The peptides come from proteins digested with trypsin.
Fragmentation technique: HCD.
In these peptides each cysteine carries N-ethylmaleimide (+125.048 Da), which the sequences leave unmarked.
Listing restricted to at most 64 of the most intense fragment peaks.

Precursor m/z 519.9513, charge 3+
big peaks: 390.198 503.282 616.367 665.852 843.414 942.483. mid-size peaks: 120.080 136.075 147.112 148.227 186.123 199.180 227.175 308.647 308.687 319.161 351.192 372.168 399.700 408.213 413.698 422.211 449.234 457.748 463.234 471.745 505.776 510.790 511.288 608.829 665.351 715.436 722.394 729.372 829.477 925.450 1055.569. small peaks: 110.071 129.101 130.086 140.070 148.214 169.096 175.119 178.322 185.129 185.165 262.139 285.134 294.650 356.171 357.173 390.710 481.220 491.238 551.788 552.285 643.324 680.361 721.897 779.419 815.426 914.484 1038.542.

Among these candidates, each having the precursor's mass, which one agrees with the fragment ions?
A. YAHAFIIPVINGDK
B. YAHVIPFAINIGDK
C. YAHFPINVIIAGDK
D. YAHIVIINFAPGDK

Candidate C, YAHFPINVIIAGDK.

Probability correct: 0.99
Peak labels: 147.112 (y1 +K), 262.139 (y2 +D), 319.161 (y3 +G), 390.198 (y4 +A), 503.282 (y5 +I), 616.367 (y6 +I), 308.687 (y6++), 715.436 (y7 +V), 829.477 (y8 +N), 372.168 (b3 +YAH), 308.647 (b5++ +FP), 729.372 (b6 +I), 843.414 (b7 +N), 422.211 (b7++), 942.483 (b8 +V), 471.745 (b8++), 1055.569 (b9 +I), 129.101 (y1-H2O), 130.086 (y1-NH3), 413.698 (b7-NH3++), 925.450 (b8-NH3), 463.234 (b8-NH3++), 1038.542 (b9-NH3), 815.426 (a7), 914.484 (a8), 185.129 (int(IA)), 199.180 (int(II-CO)), 227.175 (int(II)), 285.134 (int(HF)), 356.171 (int(AHF)), 110.071 (Imm-H), 120.080 (Imm-F), 136.075 (Imm-Y)